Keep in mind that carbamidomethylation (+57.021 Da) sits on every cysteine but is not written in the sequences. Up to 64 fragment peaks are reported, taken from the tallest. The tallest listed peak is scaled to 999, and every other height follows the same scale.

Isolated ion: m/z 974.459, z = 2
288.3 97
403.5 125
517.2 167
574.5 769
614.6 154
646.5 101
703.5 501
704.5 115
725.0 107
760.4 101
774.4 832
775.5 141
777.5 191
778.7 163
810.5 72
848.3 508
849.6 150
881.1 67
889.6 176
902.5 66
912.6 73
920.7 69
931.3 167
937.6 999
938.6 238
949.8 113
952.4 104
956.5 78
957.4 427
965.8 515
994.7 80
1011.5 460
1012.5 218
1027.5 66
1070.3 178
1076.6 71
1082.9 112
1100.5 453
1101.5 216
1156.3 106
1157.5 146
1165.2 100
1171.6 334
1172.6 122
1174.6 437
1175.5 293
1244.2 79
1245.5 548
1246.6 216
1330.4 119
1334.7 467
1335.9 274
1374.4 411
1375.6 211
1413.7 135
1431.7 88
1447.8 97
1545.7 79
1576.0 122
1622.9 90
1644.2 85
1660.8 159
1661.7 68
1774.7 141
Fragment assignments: 288.3 y2 +LR, 403.5 y3 +D, 517.2 y4 +N, 574.5 y5 +G, 703.5 y6 +E, 774.4 y7 +A, 937.6 y8 +Y, 1100.5 y9 +Y, 1171.6 y10 +A, 1334.7 y11 +Y, 1447.8 y12 +L, 889.6 y15++ +SDQ, 614.6 b6, 777.5 b7 +Y, 848.3 b8 +A, 1011.5 b9 +Y, 1174.6 b10 +Y, 1245.5 b11 +A, 1374.4 b12 +E, 1431.7 b13 +G, 1545.7 b14 +N, 1660.8 b15 +D, 920.7 y8-NH3, 760.4 b7-NH3, 1157.5 b10-NH3, 1413.7 b13-H2O, 965.8 parent-H2O++, 704.5 y6 13C, 775.5 y7 13C, 938.6 y8 13C, 1012.5 b9 13C, 1101.5 y9 13C, 1172.6 y10 13C, 1175.5 b10 13C, 1246.6 b11 13C, 1335.9 y11 13C, 1375.6 b12 13C, 1661.7 b15 13C
Best hit: AVSDQLYAYYAEGNDLR
Estimated probability: 0.99
Modified residues: none | Monoisotopic mass: 1946.9010 Da | Matched intensity: 79% | Cleavages seen: 12 of 16 | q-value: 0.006 | Precursor neutral mass: 1946.903 Da

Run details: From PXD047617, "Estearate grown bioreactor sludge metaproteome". Sample details: organism: bioreactor sludge metagenome; material: anaerobic bioreactor sludge; extract: SDS-PAGE gel fraction, trypsin digest; method: nanoLC-MS/MS, LTQ-Orbitrap. enzyme=trypsin. How were the ions fragmented? By CID. Low-resolution MS/MS; allow 0.5 m/z on fragment masses.